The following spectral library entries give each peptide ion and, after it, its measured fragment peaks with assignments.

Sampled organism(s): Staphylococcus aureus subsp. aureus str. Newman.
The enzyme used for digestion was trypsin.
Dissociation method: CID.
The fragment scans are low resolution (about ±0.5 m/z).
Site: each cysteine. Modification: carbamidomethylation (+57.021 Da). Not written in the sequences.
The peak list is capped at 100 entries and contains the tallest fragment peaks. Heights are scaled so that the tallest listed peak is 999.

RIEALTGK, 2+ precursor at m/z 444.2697
129.06	62	?
130.12	27	?
147.07	38	y1
185.22	24	?
186.09	72	?
187.12	24	?
204.11	136	y2
242.21	25	a2
287.22	25	y3-H2O
288.23	20	?
305.21	171	y3
323.16	35	?
333.76	54	?
338.18	74	?
352.52	27	?
365.18	22	?
371.25	32	?
373.21	31	?
378.73	20	?
380.11	21	?
381.25	25	b3-H2O
382.23	22	?
383.13	33	?
387.21	39	?
393.38	24	?
399.30	149	b3
400.22	39	?
401.05	22	?
406.86	34	?
408.08	25	?
409.00	20	?
410.87	23	?
412.04	26	?
413.15	40	?
414.03	31	?
414.93	86	?
416.27	33	?
417.39	30	?
418.37	32	y4
421.50	55	?
422.32	97	?
423.53	41	?
426.15	202	?
427.00	113	?
428.37	31	?
429.46	85	?
430.72	22	?
431.96	44	?
432.75	50	?
435.08	999	prec-H2O²⁺
435.82	323	?
437.97	27	?
470.33	92	b4
486.32	38	?
487.34	32	?
488.30	25	?
489.33	88	y5
493.49	25	?
500.49	30	?
501.35	45	?
507.07	23	?
509.36	35	?
510.73	27	?
517.69	20	?
523.60	25	?
543.09	20	?
549.70	29	?
550.39	32	?
555.39	72	?
560.33	23	?
580.27	25	?
581.41	75	?
582.56	39	?
583.44	422	b5
584.49	39	b5 M+1
589.18	32	?
600.25	25	?
601.30	24	?
602.29	25	?
618.51	25	?
640.47	101	?
656.50	38	?
659.54	37	?
660.55	70	?
666.46	112	b6-H2O
667.50	41	?
684.42	357	b6
685.47	34	b6 M+1
694.56	27	?
697.53	29	?
713.53	20	?
723.55	60	?
724.51	25	?
731.52	54	y7
741.51	324	b7
742.43	58	b7 M+1
758.63	25	?
759.52	178	?
760.49	24	?
828.69	50	?
ID confidence: 99%

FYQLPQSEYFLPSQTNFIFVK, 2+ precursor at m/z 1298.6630
407.97	27	?
439.28	33	b3
440.20	13	b3 M+1
543.27	15	?
552.47	14	?
605.37	15	?
724.86	21	?
752.48	23	?
765.28	13	?
767.53	41	y6
769.36	12	?
771.64	25	?
812.56	15	?
828.66	17	?
847.49	25	b7-NH3
865.46	55	?
866.54	17	?
868.46	22	y7
869.54	26	?
874.60	19	?
884.00	16	?
901.44	14	?
916.06	13	?
958.59	15	?
959.69	14	?
975.57	20	?
976.56	32	b8-NH3
977.45	16	b8-NH3 M+1
993.57	40	b8
996.69	16	?
1013.66	16	?
1014.65	14	?
1016.74	14	?
1017.60	12	?
1023.39	289	y17²⁺
1025.42	15	?
1032.71	21	?
1034.48	41	?
1045.91	12	?
1055.62	12	?
1060.62	28	?
1079.90	86	y18²⁺
1098.77	39	?
1104.74	20	?
1129.85	12	?
1130.82	24	?
1139.46	33	b9-NH3
1142.53	19	?
1145.85	12	?
1147.64	31	?
1156.56	43	b9
1157.47	35	b9 M+1
1158.66	14	?
1162.72	16	?
1163.53	27	?
1164.76	19	?
1166.94	25	?
1173.79	14	?
1176.61	20	?
1180.69	999	y10
1181.68	534	y10 M+1
1191.47	12	?
1192.74	25	?
1211.90	23	?
1215.52	12	?
1249.89	15	?
1254.98	13	?
1260.04	14	?
1261.98	12	?
1269.68	24	?
1275.82	23	y11-H2O
1276.83	37	y11-NH3
1302.68	14	?
1303.69	15	?
1306.56	14	?
1323.78	14	?
1381.77	16	?
1388.80	37	a11
1389.88	21	?
1397.44	14	?
1398.75	54	b11-H2O
1399.74	79	b11-NH3
1400.71	15	b11-NH3 M+1
1416.78	400	b11
1417.83	158	b11 M+1
1440.90	189	y12
1441.98	95	y12 M+1
1545.95	17	?
1561.71	14	?
1603.90	89	y13
1604.98	86	y13 M+1
1716.10	12	?
1729.04	13	?
1730.00	36	?
1732.95	14	?
1734.08	28	?
1819.95	62	y15
1821.14	27	y15 M+1
1831.07	13	?
1949.40	13	?
ID confidence: 99%

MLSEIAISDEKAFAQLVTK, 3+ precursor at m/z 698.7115
217.13	18	?
245.16	21	b2
443.30	11	?
461.22	13	?
556.39	12	?
557.39	11	?
559.10	16	?
568.03	28	y10²⁺
574.32	14	?
611.48	52	?
625.44	34	y11²⁺
627.36	12	?
645.09	26	b12²⁺
659.62	12	?
664.53	16	?
668.84	37	y12²⁺
669.46	32	?
676.99	16	?
680.76	15	?
682.91	16	?
687.09	21	?
689.70	10	?
725.60	74	y13²⁺
746.53	44	?
758.51	11	?
761.13	225	y14²⁺
803.69	14	?
806.52	24	y7
817.68	115	y15²⁺
877.67	14	?
882.24	70	y16²⁺
916.58	38	y17-H2O²⁺
917.25	17	?
924.31	12	?
925.79	999	y17²⁺
926.63	39	?
973.45	26	?
982.31	156	y18²⁺
ID confidence: 99%

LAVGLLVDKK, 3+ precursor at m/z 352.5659
129.38	20	?
138.11	20	?
157.09	61	a2
185.09	100	b2
239.27	12	?
245.17	19	?
275.21	39	y2
284.24	12	b3
301.79	10	?
324.23	12	?
334.16	36	?
335.19	12	?
343.18	13	?
343.86	11	?
386.84	99	y7²⁺
390.28	25	y3
436.39	999	y8²⁺
454.32	23	b5
471.87	444	y9²⁺
489.40	39	y4
567.48	17	b6
597.37	23	?
602.47	11	y5
781.57	21	b8
ID confidence: 99%